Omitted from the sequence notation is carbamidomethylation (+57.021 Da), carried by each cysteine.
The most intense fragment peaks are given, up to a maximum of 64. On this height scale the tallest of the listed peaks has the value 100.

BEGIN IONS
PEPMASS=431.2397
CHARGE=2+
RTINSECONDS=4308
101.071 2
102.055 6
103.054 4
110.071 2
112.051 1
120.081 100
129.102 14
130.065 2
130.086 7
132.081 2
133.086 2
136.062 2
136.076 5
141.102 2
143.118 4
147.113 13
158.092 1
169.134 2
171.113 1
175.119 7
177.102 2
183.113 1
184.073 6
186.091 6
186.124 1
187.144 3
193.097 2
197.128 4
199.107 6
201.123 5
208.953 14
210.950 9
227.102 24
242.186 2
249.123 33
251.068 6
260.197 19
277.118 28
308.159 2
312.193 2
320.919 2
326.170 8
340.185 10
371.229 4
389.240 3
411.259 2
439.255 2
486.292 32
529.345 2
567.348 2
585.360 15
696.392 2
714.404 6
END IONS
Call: FEVPEIK
Confidence: near certain
Monoisotopic mass: 860.4644 Da; Intensity explained: 78%; Bond coverage: 6 of 6; Organism: Chlorella vulgaris; Measured neutral mass: 860.465 Da
Annotated peaks: imm(E) at 102.06, imm(F) at 120.08, y1-H2O at 129.10, y1-NH3 at 130.09, y1 at 147.11, internal VP-CO at 169.13, internal VP at 197.13, internal PE-CO at 199.11, internal PE at 227.10, y2-H2O at 242.19, a2 at 249.12, y2 at 260.20, b2 at 277.12, internal EVP-H2O at 308.16, internal EVP at 326.17, internal PEI at 340.19, y3-H2O at 371.23, y3 at 389.24, internal VPEI at 439.26, y4 at 486.29, y5-H2O at 567.35, y5 at 585.36, y6-H2O at 696.39, y6 at 714.40

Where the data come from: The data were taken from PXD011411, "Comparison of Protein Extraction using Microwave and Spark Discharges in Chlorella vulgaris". Taxonomy: Chlorella vulgaris. The digest was prepared with trypsin. Run on Q Exactive, fragmented with HCD.